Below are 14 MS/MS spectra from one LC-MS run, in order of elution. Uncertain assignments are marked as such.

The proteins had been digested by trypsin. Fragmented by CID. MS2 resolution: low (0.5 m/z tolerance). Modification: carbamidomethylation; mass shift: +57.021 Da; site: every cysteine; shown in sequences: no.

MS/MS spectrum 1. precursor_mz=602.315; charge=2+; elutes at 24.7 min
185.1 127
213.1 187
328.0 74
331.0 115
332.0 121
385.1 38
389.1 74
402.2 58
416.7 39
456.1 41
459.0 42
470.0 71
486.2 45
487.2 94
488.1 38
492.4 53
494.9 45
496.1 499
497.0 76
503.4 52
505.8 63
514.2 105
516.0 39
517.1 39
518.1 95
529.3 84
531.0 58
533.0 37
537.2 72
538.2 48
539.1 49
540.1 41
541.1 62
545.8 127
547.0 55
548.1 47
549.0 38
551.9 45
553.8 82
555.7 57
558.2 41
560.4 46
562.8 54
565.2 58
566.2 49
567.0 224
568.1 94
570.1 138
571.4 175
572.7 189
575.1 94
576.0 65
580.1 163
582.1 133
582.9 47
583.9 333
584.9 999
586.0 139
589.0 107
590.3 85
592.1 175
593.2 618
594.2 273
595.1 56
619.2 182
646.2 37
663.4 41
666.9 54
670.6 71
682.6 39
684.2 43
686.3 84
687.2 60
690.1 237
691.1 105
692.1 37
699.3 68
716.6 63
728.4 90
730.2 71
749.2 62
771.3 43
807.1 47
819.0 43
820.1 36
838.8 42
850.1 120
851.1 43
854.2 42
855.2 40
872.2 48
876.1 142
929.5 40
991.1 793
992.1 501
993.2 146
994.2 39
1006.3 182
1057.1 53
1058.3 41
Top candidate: LVN(deam)GEATSVGQK - 99%
Matched intensity: 50%
Interpreted peaks:
b(6)+: 584.9
y(10)+: 991.1
parent-H2O++: 593.2
y(10)+ isotope: 992.1
y(10)++ or b(5)-H2O+: 496.1
y(7)+: 690.1
b(6)-H2O+: 567.0
b(2)+: 213.1
y(6)+: 619.2
y(9)+: 876.1
b(6)+ isotope: 586.0
a(2)+: 185.1
y(11)++: 545.8
y(3)+: 332.0
b(5)+: 514.2
y(7)+ isotope: 691.1
y(5)+: 518.1
b(6)-H2O+ isotope: 568.1
b(7)+: 686.3
b(3)+: 328.0
b(9)+: 872.2
b(9)-H2O+: 854.2
b(4)+: 385.1

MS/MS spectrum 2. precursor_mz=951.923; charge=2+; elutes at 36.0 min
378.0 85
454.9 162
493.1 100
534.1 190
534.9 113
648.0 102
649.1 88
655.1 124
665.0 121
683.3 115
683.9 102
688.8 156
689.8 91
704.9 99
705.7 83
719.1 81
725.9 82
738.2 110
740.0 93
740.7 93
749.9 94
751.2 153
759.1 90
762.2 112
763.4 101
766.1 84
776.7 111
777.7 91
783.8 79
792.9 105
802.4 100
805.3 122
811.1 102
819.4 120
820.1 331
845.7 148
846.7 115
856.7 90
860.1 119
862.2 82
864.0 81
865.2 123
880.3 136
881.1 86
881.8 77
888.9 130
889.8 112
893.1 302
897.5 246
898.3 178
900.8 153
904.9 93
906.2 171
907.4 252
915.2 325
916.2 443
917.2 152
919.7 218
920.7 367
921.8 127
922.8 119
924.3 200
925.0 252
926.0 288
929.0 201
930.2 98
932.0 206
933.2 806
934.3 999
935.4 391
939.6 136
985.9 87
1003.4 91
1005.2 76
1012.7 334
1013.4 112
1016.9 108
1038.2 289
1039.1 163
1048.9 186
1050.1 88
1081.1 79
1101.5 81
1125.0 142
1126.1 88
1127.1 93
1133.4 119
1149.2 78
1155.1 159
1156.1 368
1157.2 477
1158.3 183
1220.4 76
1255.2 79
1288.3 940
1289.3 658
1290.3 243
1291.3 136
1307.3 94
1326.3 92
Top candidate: unidentified

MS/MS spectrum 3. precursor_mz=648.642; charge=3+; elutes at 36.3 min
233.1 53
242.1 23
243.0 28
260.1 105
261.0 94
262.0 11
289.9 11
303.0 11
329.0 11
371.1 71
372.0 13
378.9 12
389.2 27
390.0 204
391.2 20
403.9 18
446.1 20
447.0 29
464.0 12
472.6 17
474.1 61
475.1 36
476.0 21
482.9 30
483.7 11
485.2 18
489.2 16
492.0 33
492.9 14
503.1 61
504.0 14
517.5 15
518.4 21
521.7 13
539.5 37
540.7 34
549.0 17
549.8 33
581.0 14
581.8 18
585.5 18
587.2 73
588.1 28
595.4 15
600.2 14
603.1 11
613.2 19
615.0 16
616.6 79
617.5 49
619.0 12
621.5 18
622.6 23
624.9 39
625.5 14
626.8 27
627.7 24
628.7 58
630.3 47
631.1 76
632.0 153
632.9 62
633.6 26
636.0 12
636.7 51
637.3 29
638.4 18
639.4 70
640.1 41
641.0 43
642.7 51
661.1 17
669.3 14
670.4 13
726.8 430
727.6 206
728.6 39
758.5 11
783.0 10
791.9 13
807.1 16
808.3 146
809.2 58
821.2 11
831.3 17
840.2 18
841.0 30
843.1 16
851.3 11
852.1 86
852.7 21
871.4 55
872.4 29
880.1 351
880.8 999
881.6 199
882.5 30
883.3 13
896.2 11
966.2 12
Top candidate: ALGSYPQFGTSGSSDDAKR - 90%
Matched intensity: 35%; Specificity: one end was not made by the enzyme
Interpreted peaks:
y(17)++: 880.8
y(14)++: 726.8
y(7)++: 390.0
y(15)++: 808.3
y(16)++: 852.1
b(3)+: 242.1

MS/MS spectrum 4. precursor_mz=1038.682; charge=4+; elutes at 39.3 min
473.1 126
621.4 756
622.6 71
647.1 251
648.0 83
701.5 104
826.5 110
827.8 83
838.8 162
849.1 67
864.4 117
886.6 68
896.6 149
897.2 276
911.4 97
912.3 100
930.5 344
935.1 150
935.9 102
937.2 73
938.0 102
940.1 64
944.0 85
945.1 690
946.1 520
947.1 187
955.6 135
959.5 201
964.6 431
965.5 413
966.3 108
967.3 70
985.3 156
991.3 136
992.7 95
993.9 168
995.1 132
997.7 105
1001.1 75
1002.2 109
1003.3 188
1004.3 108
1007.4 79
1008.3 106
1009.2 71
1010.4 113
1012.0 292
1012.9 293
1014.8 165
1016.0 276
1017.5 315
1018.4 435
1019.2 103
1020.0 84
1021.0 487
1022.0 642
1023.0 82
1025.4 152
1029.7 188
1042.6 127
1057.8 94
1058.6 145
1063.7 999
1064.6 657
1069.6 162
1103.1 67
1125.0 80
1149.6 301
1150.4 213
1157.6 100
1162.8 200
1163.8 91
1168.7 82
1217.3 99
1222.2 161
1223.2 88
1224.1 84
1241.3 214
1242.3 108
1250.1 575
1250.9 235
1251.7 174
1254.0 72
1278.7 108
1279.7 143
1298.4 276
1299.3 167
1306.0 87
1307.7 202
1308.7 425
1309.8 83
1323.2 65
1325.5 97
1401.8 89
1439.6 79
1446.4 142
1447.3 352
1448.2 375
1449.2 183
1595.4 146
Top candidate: no reliable match

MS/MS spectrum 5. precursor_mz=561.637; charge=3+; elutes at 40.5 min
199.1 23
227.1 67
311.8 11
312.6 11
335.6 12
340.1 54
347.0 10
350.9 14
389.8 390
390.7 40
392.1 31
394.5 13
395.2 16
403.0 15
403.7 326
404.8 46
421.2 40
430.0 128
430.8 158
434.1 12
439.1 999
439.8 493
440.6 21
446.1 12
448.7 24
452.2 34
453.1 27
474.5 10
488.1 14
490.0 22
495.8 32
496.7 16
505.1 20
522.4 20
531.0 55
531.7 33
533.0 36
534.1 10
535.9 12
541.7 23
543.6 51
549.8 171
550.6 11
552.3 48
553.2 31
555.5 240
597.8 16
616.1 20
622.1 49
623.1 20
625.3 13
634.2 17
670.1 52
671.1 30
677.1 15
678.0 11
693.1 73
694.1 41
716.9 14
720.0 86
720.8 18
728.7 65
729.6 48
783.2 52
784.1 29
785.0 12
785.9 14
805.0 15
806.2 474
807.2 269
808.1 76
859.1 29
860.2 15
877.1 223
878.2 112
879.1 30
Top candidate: LLESHLIPSASTAESK - 99%
Matched intensity: 53%; Specificity: one end was not made by the enzyme
Interpreted peaks:
y(9)++: 439.1
b(7)+: 806.2
b(7)++: 403.7
b(7)+ isotope: 807.2
parent-H2O+++: 555.5
y(9)+: 877.1
y(9)-H2O++: 430.0
y(9)+ isotope: 878.2
y(14)-H2O++ or y(14)-NH3++: 720.0
b(2)+: 227.1
y(14)++: 728.7
y(6)+: 622.1
b(8)++: 452.2
y(6)+ isotope: 623.1

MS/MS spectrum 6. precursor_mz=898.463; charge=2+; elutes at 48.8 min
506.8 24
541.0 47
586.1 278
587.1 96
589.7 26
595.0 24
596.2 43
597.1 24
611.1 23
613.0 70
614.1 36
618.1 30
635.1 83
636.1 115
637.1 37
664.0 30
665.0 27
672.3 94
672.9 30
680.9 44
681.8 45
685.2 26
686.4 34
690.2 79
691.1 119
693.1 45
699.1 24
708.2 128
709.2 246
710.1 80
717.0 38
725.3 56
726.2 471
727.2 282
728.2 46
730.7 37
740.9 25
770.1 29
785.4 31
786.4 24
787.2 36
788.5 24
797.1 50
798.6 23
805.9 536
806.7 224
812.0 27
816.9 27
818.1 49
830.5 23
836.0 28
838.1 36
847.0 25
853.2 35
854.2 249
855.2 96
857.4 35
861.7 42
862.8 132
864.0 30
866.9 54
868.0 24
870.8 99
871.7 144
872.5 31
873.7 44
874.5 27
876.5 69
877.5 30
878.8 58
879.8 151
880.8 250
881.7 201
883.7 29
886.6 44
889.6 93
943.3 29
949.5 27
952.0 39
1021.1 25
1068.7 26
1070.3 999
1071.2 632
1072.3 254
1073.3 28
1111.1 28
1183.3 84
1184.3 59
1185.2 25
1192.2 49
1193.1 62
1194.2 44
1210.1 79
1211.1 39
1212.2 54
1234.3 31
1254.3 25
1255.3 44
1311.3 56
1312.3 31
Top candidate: ANPTTGAIPQNELN(deam)NLK - 30%; or ANPTTGAIPQNELNN(deam)LK - 30%; or ANPTTGAIPQN(deam)ELNNLK - 25%; or ANPTTGAIPQ(deam)NELNNLK - 5%
Interpreted peaks (best match):
y(9)+: 1070.3
y(9)+ isotope: 1071.2
y(15)++: 805.9
b(8)+: 726.2
b(8)+ isotope: 727.2
b(8)-NH3+: 709.2
y(16)++: 862.8
b(8)-H2O+: 708.2
parent-H2O++: 889.6
y(10)+: 1183.3
b(8)-NH3+ isotope: 710.1
b(7)+: 613.0
y(10)+ isotope: 1184.3
b(7)-NH3+: 596.2
b(7)+ isotope: 614.1
b(7)-H2O+: 595.0

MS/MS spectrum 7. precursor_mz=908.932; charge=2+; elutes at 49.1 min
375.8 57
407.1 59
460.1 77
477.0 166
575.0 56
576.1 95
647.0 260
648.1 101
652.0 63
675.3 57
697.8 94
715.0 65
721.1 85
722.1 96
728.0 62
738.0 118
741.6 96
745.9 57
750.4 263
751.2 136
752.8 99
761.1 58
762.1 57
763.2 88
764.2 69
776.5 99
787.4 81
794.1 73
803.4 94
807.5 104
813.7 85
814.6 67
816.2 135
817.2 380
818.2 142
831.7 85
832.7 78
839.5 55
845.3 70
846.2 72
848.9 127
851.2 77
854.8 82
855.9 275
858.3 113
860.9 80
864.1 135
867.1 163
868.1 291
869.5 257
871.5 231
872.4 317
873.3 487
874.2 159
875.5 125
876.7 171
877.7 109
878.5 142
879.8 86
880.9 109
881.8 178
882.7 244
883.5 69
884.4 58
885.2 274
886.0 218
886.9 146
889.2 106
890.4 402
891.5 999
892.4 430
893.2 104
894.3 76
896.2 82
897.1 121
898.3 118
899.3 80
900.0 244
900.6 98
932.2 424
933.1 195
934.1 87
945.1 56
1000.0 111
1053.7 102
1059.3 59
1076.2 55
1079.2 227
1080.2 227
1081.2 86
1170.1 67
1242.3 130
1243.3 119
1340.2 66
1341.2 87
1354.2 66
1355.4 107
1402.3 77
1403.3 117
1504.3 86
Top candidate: GQGATCYFN(deam)GLAVQTTK - 95%
Matched intensity: 26%
Interpreted peaks:
y(9)+: 932.2
y(8)+: 817.2
b(8)-NH3+: 868.1
b(8)+: 885.2
y(6)+: 647.0
y(10)+: 1079.2
y(9)+ isotope: 933.1
y(4)+: 477.0
b(8)-H2O+: 867.1
y(8)+ isotope: 818.2
y(15)++: 816.2
y(11)+: 1242.3
y(11)+ isotope: 1243.3
b(7)+: 738.0
b(9)+: 1000.0
y(6)+ isotope: 648.1
y(5)+: 576.1
b(7)-NH3+: 721.1
y(12)+: 1402.3
b(11)+: 1170.1
b(13)+: 1340.2
b(6)+: 575.0

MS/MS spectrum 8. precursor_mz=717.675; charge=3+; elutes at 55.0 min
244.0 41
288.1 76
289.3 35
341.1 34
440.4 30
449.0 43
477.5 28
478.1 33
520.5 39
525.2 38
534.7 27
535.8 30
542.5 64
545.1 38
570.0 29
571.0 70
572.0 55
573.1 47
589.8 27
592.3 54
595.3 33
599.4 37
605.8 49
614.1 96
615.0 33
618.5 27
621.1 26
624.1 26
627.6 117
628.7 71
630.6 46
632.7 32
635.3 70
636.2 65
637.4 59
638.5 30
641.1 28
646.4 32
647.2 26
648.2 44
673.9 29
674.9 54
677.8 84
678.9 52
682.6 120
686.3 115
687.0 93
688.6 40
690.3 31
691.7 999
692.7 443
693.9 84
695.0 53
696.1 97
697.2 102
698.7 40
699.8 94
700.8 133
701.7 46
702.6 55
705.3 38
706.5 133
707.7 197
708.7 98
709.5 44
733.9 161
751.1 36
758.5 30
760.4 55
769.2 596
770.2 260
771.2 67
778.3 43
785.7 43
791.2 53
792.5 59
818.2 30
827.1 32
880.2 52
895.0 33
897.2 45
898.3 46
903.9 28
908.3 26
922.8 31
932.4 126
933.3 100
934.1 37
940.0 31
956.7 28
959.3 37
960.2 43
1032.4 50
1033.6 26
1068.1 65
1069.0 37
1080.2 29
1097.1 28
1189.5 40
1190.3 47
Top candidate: PSCHDVMIGAWQPTPADIR - 99%
Matched intensity: 33%
Interpreted peaks:
b(12)++: 691.7
y(7)+: 769.2
y(7)+ isotope: 770.2
b(17)++: 932.4
b(12)-H2O++: 682.6
b(11)++: 627.6
b(6)+: 696.1
y(2)+: 288.1
y(8)+: 897.2
b(7)+: 827.1

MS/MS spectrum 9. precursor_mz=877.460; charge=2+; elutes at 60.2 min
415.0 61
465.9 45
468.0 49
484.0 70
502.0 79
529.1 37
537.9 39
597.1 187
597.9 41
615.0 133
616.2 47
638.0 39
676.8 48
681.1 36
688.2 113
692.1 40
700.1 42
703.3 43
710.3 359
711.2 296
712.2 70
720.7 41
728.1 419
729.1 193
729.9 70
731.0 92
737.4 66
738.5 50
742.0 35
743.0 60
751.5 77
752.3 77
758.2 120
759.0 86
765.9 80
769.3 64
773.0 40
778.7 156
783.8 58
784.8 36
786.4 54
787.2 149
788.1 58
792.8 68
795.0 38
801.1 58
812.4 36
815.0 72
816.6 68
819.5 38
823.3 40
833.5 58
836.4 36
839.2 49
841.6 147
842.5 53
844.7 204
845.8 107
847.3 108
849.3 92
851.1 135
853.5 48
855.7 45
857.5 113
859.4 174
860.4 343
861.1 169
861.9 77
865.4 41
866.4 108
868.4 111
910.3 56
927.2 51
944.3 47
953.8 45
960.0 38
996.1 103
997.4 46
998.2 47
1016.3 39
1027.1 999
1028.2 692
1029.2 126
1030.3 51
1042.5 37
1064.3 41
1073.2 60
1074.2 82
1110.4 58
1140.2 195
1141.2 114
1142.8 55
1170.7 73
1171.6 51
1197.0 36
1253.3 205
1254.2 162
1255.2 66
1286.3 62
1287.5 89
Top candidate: none found

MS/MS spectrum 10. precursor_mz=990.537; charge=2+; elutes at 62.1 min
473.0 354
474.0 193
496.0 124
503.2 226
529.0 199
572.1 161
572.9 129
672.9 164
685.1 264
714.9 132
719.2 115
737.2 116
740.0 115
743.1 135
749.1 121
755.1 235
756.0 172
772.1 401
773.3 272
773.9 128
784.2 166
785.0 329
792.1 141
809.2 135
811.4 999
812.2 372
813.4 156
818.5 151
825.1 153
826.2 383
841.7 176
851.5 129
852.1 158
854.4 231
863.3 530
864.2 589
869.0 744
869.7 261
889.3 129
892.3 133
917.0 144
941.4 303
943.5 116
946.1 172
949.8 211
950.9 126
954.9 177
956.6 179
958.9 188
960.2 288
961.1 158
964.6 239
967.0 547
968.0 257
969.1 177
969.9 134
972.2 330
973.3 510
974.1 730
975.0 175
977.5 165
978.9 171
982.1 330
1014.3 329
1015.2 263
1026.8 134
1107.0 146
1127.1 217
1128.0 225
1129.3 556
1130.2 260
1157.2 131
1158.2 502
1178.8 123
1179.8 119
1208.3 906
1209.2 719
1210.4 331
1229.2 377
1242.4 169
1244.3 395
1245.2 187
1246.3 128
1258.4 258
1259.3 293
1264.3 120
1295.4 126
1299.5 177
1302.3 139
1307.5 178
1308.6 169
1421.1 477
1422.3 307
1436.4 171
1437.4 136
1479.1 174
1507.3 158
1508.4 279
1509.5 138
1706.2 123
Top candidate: NEN(deam)GKEVPLTLVLVGPDGK - 95%
Matched intensity: 25%
Interpreted peaks:
y(16)++: 811.4
y(12)+: 1208.3
y(17)++ or b(8)+: 869.0
y(12)+ isotope: 1209.2
b(7)+: 772.1
y(5)+: 473.0
b(9)+: 982.1
y(7)+: 685.1
b(7)-NH3+: 755.1
y(13)+: 1307.5
y(14)+: 1436.4
y(13)+ isotope: 1308.6
y(8)+: 784.2
b(6)+: 672.9
y(6)+: 572.1
b(8)-NH3+: 852.1
y(14)+ isotope: 1437.4
b(12)+: 1295.4

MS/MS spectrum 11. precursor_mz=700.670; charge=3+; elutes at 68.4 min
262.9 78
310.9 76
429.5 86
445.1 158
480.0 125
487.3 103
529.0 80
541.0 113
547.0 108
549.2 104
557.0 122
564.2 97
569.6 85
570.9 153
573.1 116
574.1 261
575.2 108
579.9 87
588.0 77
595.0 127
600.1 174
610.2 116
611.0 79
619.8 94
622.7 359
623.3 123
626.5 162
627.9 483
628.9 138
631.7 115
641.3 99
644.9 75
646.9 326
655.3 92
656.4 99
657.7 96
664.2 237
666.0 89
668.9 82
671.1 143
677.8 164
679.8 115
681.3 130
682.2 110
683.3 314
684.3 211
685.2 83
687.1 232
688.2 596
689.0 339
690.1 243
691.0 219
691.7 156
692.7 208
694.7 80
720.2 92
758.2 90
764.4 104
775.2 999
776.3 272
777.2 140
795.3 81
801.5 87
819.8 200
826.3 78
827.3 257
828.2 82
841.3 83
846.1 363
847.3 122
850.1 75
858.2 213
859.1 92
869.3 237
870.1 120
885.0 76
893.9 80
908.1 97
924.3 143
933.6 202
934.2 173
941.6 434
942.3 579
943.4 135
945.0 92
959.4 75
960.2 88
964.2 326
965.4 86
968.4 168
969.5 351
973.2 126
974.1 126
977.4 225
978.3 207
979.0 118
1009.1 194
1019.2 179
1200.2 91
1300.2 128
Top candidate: PAEYLQFDYDGLDQNLAK - 85%; or none of these - 15%
Matched intensity: 20%
Interpreted peaks:
y(6)+: 688.2
b(16)++: 942.3
b(8)+: 964.2
b(5)+: 574.1
b(17)++: 977.4
y(8)+: 858.2
y(11)++: 626.5
y(4)+: 445.1
y(9)+: 973.2
y(5)+: 573.1
b(5)+ isotope: 575.2
y(9)++: 487.3
b(9)++: 564.2
y(8)+ isotope: 859.1
b(8)+ isotope: 965.4
y(8)-NH3+: 841.3
parent-H2O+++: 694.7

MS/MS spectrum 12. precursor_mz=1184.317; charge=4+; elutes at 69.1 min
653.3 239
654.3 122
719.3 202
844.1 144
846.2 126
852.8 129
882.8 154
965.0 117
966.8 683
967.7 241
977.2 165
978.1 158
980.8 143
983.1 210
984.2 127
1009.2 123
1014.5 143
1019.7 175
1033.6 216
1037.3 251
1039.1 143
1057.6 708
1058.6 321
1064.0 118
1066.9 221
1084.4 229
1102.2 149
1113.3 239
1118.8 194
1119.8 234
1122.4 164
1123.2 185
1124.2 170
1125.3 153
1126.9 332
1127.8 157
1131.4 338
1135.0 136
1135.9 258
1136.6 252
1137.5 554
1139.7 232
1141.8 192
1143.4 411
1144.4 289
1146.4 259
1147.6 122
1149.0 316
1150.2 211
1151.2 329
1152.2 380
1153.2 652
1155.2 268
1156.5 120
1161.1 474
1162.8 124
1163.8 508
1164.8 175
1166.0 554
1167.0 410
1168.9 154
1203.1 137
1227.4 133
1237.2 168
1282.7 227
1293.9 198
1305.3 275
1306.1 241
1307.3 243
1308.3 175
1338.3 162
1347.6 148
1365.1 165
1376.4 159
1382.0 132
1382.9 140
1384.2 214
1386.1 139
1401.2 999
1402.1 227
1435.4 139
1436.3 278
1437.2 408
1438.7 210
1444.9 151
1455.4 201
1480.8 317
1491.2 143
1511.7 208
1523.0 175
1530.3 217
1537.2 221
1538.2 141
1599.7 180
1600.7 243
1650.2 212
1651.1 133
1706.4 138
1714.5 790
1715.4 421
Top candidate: none found

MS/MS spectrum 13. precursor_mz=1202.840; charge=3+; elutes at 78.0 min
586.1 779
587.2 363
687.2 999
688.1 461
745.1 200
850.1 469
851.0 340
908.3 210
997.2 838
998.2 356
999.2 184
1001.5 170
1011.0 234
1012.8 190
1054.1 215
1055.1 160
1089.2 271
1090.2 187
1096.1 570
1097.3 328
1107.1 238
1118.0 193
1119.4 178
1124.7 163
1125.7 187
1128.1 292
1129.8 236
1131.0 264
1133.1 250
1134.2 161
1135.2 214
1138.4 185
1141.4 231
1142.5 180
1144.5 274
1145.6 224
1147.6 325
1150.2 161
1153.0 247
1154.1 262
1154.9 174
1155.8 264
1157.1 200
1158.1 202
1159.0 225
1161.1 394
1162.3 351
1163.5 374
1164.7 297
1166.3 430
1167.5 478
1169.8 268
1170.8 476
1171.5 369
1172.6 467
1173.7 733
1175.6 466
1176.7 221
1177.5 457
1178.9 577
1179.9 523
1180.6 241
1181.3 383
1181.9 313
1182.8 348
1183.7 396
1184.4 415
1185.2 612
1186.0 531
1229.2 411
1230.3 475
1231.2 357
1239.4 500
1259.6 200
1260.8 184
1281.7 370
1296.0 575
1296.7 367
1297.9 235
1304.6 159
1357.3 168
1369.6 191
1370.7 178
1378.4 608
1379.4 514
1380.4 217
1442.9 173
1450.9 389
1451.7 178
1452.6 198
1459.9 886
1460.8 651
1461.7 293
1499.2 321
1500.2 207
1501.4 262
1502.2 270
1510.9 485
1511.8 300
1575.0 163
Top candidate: DWPGTGSFYGNYDSGGECGVAAQTMFYTPAENR selected as M+1 - 99%
Matched intensity: 26%
Interpreted peaks:
y(6)+: 687.2
b(27)++: 1459.9
y(8)+: 997.2
y(5)+: 586.1
b(26)++: 1378.4
b(24)++: 1239.4
b(28)++: 1510.9
y(7)+: 850.1
y(6)+ isotope: 688.1
y(10)+: 1229.2
y(5)+ isotope: 587.2
y(8)+ isotope: 998.2
b(21)++: 1089.2
y(21)++: 1131.0
b(20)++: 1054.1
y(16)++: 908.3
b(26)-H2O++: 1369.6
y(18)++: 1001.5
y(11)+: 1357.3
b(22)++: 1124.7

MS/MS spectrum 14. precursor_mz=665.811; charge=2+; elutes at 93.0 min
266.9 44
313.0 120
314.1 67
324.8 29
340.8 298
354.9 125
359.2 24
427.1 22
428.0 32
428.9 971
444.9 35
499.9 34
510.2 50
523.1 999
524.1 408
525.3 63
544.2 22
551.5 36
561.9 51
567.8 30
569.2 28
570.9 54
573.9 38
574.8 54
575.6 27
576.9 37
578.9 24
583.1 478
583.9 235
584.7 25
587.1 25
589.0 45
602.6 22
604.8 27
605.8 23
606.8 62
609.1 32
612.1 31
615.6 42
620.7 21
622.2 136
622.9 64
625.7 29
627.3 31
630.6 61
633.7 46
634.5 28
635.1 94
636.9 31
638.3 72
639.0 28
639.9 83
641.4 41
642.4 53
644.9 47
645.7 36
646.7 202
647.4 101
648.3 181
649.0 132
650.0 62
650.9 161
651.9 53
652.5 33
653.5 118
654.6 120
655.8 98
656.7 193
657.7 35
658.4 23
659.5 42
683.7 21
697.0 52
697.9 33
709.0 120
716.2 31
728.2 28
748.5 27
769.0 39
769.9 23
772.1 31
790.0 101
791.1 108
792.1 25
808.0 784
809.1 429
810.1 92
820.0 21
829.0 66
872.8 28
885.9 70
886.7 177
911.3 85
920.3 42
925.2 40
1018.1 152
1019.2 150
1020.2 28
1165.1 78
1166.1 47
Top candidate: EGGCGTFVPLFF - 25%; or none of these - 75%
Interpreted peaks:
y(4)+: 523.1
b(8)+: 808.0
b(8)+ isotope: 809.1
y(4)+ isotope: 524.1
parent-H2O++: 656.7
b(10)+: 1018.1
y(5)+: 622.2
y(2)+: 313.0
b(7)+: 709.0
b(8)-H2O+: 790.0
b(6)+: 561.9